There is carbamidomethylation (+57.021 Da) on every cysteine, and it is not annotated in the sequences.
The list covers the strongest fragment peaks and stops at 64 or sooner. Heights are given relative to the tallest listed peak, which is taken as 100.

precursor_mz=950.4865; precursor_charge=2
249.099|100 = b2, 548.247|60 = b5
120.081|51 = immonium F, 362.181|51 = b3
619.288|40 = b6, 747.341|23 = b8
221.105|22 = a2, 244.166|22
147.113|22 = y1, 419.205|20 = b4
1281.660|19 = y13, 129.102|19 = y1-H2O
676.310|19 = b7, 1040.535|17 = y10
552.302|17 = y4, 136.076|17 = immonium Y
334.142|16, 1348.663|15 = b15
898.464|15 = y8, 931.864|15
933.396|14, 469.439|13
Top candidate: [-17.0265]-QHLGEAGALAAGAFALYEK 0.99
Share of listed intensity explained: 87% | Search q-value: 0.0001 | Measured neutral mass: 1898.958 Da

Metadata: Proteins were digested with trypsin. The instrument was Q Exactive.